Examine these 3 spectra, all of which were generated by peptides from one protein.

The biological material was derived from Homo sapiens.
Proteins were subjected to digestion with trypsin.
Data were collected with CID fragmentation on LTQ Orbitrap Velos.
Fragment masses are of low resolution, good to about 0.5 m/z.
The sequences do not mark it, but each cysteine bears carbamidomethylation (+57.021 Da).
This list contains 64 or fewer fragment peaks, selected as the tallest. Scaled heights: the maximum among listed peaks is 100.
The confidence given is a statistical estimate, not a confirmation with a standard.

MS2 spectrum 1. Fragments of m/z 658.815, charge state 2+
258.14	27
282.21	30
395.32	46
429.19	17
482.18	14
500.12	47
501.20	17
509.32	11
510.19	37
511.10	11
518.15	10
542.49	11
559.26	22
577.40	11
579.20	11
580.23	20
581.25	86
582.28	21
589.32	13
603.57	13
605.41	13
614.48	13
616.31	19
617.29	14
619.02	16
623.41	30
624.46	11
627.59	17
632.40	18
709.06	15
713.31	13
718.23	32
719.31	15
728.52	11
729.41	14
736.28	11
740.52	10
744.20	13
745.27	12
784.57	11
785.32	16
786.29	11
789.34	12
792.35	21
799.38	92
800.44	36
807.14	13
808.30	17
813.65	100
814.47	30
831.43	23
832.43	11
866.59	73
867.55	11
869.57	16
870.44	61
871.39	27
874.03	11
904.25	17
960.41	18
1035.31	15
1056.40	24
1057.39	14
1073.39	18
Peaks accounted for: 282.21 y2 +PR(+10); 395.32 y3 +I; 510.19 y4 +D; 581.25 y5 +A; 799.38 y7 +FA; 870.44 y8 +A; 1056.40 y10 +GE; 518.15 b5; 736.28 b7 +FA; 807.14 b8 +A; 1035.31 b10 +DI; 429.19 b4-H2O; 718.23 b7-H2O; 789.34 b8-H2O; 904.25 b9-H2O; 500.12 b5-H2O or y9++; 511.10 y4 isotope; 582.28 y5 isotope; 719.31 b7-H2O isotope; 800.44 y7 isotope; 871.39 y8 isotope; 1057.39 y10 isotope
Top hit: EMGEAFAADIPR(+10) (firm)

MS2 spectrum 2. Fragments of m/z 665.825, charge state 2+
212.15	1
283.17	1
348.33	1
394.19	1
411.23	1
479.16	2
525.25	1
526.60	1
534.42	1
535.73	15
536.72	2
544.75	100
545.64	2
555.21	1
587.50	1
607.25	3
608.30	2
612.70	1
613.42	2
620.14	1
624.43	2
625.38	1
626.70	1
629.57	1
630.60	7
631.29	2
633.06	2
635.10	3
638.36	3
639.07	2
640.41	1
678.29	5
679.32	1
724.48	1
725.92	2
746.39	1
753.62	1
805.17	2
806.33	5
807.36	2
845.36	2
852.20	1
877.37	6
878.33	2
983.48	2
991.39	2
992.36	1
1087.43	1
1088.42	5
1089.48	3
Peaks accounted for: 479.16 y3 +MYR(+10); 607.25 y4 +Q; 678.29 y5 +A; 806.33 y6 +Q; 877.37 y7 +A; 1088.42 y9 +PN; 544.75 y9++; 535.73 y9-H2O++; 608.30 y4 isotope; 679.32 y5 isotope; 807.36 y6 isotope; 878.33 y7 isotope; 1089.48 y9 isotope
Top hit: LEPNAQAQMYR(+10) (firm)

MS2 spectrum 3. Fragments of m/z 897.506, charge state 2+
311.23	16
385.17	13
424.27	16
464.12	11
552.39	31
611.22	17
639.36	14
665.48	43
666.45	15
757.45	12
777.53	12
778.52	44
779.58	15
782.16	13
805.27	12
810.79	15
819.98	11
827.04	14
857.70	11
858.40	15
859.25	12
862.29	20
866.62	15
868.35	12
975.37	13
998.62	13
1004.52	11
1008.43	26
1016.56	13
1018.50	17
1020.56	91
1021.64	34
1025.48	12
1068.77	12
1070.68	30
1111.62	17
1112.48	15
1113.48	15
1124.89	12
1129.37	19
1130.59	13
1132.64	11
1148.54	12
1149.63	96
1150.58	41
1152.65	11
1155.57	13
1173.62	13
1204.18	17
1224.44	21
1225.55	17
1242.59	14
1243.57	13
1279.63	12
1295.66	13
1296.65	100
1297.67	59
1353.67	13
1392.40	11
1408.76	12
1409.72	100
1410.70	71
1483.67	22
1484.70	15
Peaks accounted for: 311.23 y3 +GVK(+8); 424.27 y4 +I; 552.39 y5 +Q; 665.48 y6 +L; 778.52 y7 +L; 1020.56 y9 +NQ; 1149.63 y10 +E; 1296.65 y11 +F; 1409.72 y12 +L; 385.17 b4; 1016.56 b9; 1129.37 b10 +L; 1242.59 b11 +L; 1483.67 b13 +QI; 1132.64 y10-NH3; 1279.63 y11-NH3; 757.45 b7-NH3; 1111.62 b10-H2O; 1353.67 b12-NH3; 666.45 y6 isotope; 779.58 y7 isotope; 1021.64 y9 isotope; 1150.58 y10 isotope; 1243.57 b11 isotope; 1297.67 y11 isotope; 1410.70 y12 isotope; 1484.70 b13 isotope
Top hit: NNGVLFENQLLQIGVK(+8) (firm)

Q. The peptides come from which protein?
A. AP-2 complex subunit alpha-1 (AP2A1, O95782).

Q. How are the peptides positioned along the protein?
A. EMGEAFAADIPR (142-153), NNGVLFENQLLQIGVK (751-766), LEPNAQAQMYR (945-955).

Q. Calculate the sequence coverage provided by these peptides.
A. Sequence coverage: 39/977 residues, 4%.